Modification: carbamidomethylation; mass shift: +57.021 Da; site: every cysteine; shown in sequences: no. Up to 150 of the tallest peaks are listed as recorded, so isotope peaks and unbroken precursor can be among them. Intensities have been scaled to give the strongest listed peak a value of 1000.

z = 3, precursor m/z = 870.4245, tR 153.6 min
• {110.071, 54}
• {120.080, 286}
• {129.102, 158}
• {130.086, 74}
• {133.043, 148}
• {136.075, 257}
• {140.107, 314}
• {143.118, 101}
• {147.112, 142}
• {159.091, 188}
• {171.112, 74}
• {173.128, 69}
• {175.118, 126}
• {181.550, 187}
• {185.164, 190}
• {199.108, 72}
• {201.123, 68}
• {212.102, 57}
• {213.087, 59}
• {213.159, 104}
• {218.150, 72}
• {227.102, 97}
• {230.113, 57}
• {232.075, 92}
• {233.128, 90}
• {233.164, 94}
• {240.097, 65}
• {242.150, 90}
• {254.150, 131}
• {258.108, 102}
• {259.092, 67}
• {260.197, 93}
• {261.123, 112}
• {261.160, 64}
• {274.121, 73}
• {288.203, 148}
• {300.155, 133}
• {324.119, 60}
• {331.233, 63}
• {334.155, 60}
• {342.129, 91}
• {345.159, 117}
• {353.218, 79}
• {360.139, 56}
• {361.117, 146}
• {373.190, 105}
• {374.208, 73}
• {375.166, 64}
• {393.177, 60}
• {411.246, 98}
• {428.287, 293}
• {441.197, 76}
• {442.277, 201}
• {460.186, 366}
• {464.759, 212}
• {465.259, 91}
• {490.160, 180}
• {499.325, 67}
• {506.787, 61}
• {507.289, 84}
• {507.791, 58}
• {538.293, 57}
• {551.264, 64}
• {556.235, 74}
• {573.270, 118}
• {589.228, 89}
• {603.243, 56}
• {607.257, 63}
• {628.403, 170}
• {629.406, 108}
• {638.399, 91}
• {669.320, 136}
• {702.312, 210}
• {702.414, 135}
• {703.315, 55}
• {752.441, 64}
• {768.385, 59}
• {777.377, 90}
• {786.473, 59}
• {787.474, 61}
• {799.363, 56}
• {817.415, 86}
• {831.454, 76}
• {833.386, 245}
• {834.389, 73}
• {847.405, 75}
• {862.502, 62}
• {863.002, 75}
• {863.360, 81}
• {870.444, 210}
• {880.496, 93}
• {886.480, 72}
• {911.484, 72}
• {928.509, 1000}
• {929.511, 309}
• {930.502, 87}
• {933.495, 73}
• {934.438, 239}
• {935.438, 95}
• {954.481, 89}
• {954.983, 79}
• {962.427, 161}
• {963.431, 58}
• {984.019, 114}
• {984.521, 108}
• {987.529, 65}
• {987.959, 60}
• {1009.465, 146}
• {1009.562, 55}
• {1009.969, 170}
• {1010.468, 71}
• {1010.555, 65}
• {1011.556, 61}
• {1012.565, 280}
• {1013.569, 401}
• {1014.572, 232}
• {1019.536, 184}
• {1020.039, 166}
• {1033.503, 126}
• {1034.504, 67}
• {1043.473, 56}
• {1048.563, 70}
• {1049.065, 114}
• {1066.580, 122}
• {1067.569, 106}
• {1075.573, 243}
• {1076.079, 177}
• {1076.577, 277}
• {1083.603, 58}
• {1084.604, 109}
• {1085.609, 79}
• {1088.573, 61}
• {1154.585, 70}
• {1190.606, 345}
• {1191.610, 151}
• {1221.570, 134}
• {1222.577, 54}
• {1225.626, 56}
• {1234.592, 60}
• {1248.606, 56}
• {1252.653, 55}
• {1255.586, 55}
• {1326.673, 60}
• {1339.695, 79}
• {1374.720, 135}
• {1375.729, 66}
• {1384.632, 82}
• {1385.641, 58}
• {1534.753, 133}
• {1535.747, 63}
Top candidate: VICAEEPYICK[+56.0262]DFPETNNILK
Match probability: 90%
Modifications: propionylation on K11 | Calculated mass: 2608.2553 Da | Explained intensity: 42% | Cleavages seen: 15 of 20 | Source protein: GMP synthase [glutamine-hydrolyzing] (GMPS, P49915) | Organism: Homo sapiens | Neutral mass: 2608.252 Da | Residues the ladder does not order: V1-I2, A4-E5, T16-I19
Interpreted peaks: 120.080 = immonium F, 129.102 = y1-H2O, 130.086 = y1-NH3, 133.043 = immonium C(cam), 136.075 = immonium Y, 147.112 = y1, 185.164 = a2, 213.159 = b2, 260.197 = y2, 345.159 = int(ICA), 361.117 = int(CAE), 373.190 = b3, 374.208 = int(PYI), 460.186 = int(CK[+56.0262]D), 464.759 = y8++, 465.259 = y8++ 13C, 490.160 = int(CAEE), 538.293 = y9++, 556.235 = int(PETNN), 573.270 = b5, 607.257 = int(CK[+56.0262]DF), 669.320 = int(PETNNI), 702.312 = b6, 702.414 = y6, 703.315 = b6 13C, 799.363 = b7, 831.454 = y7, 833.386 = int(PYICK[+56.0262]D), 834.389 = int(PYICK[+56.0262]D) 13C, 911.484 = y8-NH3, 928.509 = y8, 929.511 = y8 13C, 934.438 = a8, 935.438 = a8 13C, 954.481 = y15++, 954.983 = y15++ 13C, 962.427 = b8, 963.431 = b8 13C, 1075.573 = y9, 1076.577 = y9 13C, 1190.606 = y10, 1191.610 = y10 13C, 1374.720 = y11, 1375.729 = y11 13C, 1534.753 = y12, 1535.747 = y12 13C

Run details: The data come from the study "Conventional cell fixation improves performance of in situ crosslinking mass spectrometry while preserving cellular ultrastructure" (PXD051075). The study covers Escherichia coli and Homo sapiens. Recorded for this sample: strain: A549; material: cells; treatment: no fixation; dose: 1 mM labeling reagent; time: 30 min labeling; medium: Ham's F-12K with 10% FBS. The protease used was trypsin. Tandem mass spectra were obtained on Orbitrap Eclipse by means of HCD fragmentation.